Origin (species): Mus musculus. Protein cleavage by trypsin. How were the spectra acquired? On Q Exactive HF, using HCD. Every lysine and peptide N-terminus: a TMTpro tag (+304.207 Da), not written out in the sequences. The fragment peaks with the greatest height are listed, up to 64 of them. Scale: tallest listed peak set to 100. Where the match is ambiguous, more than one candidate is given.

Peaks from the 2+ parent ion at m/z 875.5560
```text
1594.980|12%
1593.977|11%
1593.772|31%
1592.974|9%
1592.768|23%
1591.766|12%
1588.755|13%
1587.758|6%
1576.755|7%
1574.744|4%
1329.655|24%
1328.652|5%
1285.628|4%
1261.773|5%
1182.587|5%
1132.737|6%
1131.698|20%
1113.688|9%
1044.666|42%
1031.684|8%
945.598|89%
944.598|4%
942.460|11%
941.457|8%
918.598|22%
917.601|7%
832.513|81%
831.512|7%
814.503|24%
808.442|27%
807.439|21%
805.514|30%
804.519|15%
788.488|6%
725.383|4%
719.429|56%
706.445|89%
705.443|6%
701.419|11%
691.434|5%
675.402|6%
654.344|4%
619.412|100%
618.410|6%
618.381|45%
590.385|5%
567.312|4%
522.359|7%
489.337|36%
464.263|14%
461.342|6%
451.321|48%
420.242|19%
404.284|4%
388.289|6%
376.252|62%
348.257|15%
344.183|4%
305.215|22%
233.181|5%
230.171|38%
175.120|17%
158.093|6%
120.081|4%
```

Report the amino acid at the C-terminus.
K, lysine.

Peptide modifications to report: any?
No.

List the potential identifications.
1. AIETLLVSPAK, 99%

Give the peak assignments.
451.321  y1
522.359  y2
619.412  y3
706.445  y4
805.514  y5
918.598  y6
1031.684  y7
1132.737  y8
1261.773  y9
376.252  b1
489.337  b2
618.381  b3
719.429  b4
832.513  b5
945.598  b6
1044.666  b7
1131.698  b8
788.488  y5-NH3
701.419  b4-H2O
814.503  b5-H2O
1113.688  b8-H2O
348.257  a1
461.342  a2
590.385  a3
691.434  a4
804.519  a5
917.601  a6
344.183  internal IET
305.215  intact tag
Another precursor seems to contribute: DFSATDLTEFAAR (2+, m/z 874.45): y1 175.120, y4 464.263, b2 567.312, b3 654.344, b4 725.383, y7 807.439, b6 941.457, y12 1328.652